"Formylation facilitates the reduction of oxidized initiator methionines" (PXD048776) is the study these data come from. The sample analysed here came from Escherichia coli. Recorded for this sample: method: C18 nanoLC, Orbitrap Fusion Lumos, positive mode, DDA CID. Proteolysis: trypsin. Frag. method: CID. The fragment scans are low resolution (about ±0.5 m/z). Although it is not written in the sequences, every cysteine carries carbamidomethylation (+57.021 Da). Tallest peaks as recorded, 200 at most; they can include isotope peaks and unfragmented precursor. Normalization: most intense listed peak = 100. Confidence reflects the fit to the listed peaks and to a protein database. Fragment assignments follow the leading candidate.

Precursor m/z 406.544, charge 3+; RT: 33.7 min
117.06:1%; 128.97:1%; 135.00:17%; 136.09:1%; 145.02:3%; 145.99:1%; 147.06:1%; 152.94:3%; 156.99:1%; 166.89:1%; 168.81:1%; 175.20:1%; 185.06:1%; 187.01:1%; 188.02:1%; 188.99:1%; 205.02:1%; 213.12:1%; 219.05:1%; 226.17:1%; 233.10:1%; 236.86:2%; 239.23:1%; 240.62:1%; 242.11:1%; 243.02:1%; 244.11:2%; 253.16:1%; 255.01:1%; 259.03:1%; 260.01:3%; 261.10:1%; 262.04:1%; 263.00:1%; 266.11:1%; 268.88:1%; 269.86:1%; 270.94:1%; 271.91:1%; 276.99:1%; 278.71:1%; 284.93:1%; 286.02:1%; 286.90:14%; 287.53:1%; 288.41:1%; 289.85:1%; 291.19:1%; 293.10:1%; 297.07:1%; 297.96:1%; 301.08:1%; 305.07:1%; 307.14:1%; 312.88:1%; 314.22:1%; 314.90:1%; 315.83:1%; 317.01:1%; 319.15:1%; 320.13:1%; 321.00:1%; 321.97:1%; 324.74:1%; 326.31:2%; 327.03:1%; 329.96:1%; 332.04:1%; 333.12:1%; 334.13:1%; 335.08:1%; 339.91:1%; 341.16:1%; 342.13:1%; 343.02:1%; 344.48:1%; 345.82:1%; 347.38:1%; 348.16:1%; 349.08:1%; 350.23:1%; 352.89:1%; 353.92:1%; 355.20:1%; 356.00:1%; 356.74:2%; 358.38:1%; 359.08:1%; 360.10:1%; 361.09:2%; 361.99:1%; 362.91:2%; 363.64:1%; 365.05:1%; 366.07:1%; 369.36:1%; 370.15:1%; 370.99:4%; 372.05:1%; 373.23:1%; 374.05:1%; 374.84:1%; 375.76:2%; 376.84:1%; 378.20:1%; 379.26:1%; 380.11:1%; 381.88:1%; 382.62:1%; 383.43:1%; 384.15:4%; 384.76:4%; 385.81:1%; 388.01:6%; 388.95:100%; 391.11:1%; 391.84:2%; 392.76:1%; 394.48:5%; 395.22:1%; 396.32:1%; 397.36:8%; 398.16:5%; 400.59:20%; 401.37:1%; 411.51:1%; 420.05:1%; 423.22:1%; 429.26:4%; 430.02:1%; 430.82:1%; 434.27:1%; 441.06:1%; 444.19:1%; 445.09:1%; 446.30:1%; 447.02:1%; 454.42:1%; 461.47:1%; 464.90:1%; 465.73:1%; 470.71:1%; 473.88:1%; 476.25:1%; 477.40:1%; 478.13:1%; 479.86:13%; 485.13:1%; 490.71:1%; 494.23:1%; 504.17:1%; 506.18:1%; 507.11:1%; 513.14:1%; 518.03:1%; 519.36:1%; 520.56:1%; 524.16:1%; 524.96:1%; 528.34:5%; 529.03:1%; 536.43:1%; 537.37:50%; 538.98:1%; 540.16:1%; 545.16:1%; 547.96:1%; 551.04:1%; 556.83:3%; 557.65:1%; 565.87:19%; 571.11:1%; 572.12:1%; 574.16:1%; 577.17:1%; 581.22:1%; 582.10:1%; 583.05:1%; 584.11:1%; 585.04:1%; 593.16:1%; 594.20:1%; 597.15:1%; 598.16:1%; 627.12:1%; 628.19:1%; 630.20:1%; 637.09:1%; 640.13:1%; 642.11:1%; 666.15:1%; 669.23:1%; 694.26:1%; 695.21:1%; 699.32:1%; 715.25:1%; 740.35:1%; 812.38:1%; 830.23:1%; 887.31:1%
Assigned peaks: 537.37 -> y9++, 400.59 -> precursor-H2O+++, 565.87 -> y10++, 286.90 -> y7+++, 479.86 -> y8++, 388.01 -> b7++, 145.02 -> b2+, 260.01 -> b3+, 556.83 -> y10-H2O++, 244.11 -> y2+, 326.31 -> y3-NH3+
Sequence: SGDTYLHTVPK [0.99]
PTMs: none
Elemental formula: C54H84N14O18
Monoisotopic mass: 1216.6088 Da
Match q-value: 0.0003
Protein match: Hydrogenase-2 operon protein HybA (hybA, P0AAJ9)
Measured neutral mass: 1216.610 Da